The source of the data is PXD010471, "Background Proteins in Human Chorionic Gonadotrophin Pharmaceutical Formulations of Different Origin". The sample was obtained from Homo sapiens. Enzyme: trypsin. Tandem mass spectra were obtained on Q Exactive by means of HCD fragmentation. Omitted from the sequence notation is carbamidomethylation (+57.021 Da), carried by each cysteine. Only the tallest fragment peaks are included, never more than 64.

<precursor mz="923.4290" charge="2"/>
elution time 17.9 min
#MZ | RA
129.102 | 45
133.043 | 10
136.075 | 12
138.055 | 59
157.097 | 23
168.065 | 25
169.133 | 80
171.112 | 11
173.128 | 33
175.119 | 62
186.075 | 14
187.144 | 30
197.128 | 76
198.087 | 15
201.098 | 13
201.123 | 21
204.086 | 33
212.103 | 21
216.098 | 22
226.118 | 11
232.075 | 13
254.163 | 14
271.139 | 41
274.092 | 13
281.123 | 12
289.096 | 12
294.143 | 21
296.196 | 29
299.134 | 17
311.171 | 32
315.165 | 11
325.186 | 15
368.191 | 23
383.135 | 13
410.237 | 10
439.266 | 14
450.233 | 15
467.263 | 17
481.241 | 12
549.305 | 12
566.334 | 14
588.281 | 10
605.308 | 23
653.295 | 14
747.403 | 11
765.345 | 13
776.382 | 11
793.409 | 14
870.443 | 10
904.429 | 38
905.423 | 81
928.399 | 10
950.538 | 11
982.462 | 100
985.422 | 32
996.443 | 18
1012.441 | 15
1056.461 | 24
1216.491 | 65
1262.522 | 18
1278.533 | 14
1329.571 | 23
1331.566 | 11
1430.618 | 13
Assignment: TVNTTICAGYCPTMTR
Match probability: 99%
PTMs: only the fixed ones | Bond coverage: 10 of 15 | Neutral mass: 1844.843 Da | Specificity: one end was not made by the enzyme | Stretches of unproven order: T1-V2, Y10-C11, P12-T15
Peaks accounted for:
| m/z | ion |
|---|---|
| 133.043 | imm. C(cam) |
| 136.075 | imm. Y |
| 173.128 | a2 |
| 175.119 | y1 |
| 201.123 | b2 |
| 289.096 | int(CAG) |
| 315.165 | b3 |
| 588.281 | y5-NH3 |
| 605.308 | y5 |
| 928.399 | y7 |
| 985.422 | y8 |
| 1056.461 | y9 |
| 1216.491 | y10 |
| 1329.571 | y11 |
| 1430.618 | y12 |